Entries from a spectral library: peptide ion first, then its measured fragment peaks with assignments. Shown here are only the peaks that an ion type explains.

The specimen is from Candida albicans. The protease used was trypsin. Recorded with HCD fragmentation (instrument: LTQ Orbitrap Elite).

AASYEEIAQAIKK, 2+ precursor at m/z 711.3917
(136.076) 999 = Y immonium
(129.103) 751 = y1-H2O
(147.114) 473 = y1
(143.082) 461 = b2
(658.428) 344 = y6
(1029.598) 343 = y9
(115.088) 329 = a2
(230.115) 302 = b3
(900.559) 264 = y8
(275.209) 255 = y2
(771.514) 247 = y7
(130.087) 242 = y1-NH3
(212.104) 189 = b3-H2O
(102.056) 168 = E immonium
(101.072) 159 = Q immonium
(1279.694) 126 = y11
(459.330) 118 = y4
Conf.: firm

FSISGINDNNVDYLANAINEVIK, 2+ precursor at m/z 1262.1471
(971.563) 999 = y9
(602.355) 958 = y5
(1362.736) 830 = y12
(120.081) 747 = F immonium
(129.103) 643 = y1-H2O
(900.516) 639 = y8
(1247.709) 596 = y11
(147.114) 595 = y1
(1084.628) 489 = y10
(260.198) 439 = y2
(1918.916) 434 = y17
(786.475) 416 = y7
(343.163) 403 = int(IND)
(1461.777) 380 = y13
(136.077) 374 = Y immonium
(258.147) 355 = int(ISG)
(715.434) 349 = y6
(244.094) 326 = int(NE)
(474.240) 274 = b5-H2O
(201.125) 255 = int(SI)
(359.268) 251 = y3
(207.114) 237 = a2
(235.108) 235 = b2
(585.332) 234 = y5-NH3
(488.312) 217 = y4
(587.325) 198 = b6-H2O
(171.114) 190 = int(GI)
(228.136) 185 = int(IN)
(186.088) 178 = int(AN)
(1575.825) 177 = y14
(143.119) 173 = int(GI-CO)
(217.099) 172 = b2-H2O
(130.088) 163 = y1-NH3
(1689.877) 155 = y15
(330.182) 154 = b3-H2O
(834.401) 152 = b8
(435.229) 137 = b4
(370.211) 127 = int(LANA)
Conf.: firm